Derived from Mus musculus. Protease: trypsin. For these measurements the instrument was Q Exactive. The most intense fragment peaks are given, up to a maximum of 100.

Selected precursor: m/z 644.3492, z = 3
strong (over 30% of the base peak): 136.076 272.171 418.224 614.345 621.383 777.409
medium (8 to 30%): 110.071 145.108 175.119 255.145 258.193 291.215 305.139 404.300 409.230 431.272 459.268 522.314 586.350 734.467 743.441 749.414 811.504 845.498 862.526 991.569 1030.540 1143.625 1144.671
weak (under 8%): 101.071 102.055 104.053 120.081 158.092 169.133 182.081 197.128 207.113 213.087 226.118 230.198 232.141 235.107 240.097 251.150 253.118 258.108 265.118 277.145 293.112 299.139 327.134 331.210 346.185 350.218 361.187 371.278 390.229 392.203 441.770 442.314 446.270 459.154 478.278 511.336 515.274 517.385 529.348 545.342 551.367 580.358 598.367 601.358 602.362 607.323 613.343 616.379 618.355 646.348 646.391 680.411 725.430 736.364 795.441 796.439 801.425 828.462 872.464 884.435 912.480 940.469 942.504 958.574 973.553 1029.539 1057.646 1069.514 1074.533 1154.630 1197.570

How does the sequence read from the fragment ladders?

Since the precursor at m/z 644.3492 has charge 3+, its neutral mass is 1930.026 Da.

y series, reading in from the C-terminus, initial value water plus a proton (19.018):
y1 175.119: +156.101 = R
y2 272.171: +97.052 = P
y3 409.230: +137.059 = H
y4 522.314: +113.084 = L/I
y5 621.383: +99.069 = V
y6 734.467: +113.084 = L/I
y7 862.526: +128.059 = Q
y8 991.569: +129.043 = E
y9 1154.630: +163.061 = Y
End of the y ladder to MH+: 776.40 = an unassigned stretch

b-ion ladder, read starting at the N-terminus, from a single proton (1.007):
b1 305.139: +304.132 = C(+57.02) with the terminal +144.10
b2 418.224: +113.085 = L/I
b3 515.274: +97.050 = P
b4 614.345: +99.071 = V
b5 777.409: +163.064 = Y
b6 940.469: +163.060 = Y
b7 1069.514: +129.045 = E
b8 1197.570: +128.056 = Q

The peptide matched here is (itraq4)-C(cam)LPVYYEQLVLHPR; its mass is calculated as 1930.026 Da. Note that the steps do not separate L from I.

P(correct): 0.99
Peak labels:
* 136.076 = imm(Y)
* 614.345 = b_4
* 777.409 = b_5
* 418.224 = b_2
* 272.171 = y_2
* 621.383 = y_5
* 734.467 = y_6
* 522.314 = y_4
* 862.526 = y_7
* 145.108 = whole tag
* 175.119 = y_1
* 749.414 = a_5
* 305.139 = b_1
* 409.230 = y_3
* 991.569 = y_8
* 110.071 = imm(H)
* 255.145 = y_2-NH3
* 845.498 = y_7-NH3
* 586.350 = a_4
* 940.469 = b_6
* 515.274 = b_3
* 1069.514 = b_7
* 350.218 = int(VLH)
* 299.139 = int(YY-CO)
* 293.112 = int(YE)
* 1154.630 = y_9
* 265.118 = int(YE-CO)
* 390.229 = a_2
* 169.133 = int(PV-CO)
* 102.055 = imm(E)
* 240.097 = int(EQ-H2O)
* 277.145 = a_1
* 101.071 = imm(Q)
* 392.203 = y_3-NH3
* 327.134 = int(YY)
* 1197.570 = b_8
* 973.553 = y_8-H2O
* 258.108 = int(EQ)
* 197.128 = int(PV)
* 251.150 = int(LH)
* 158.092 = y_1-NH3
* 912.480 = a_6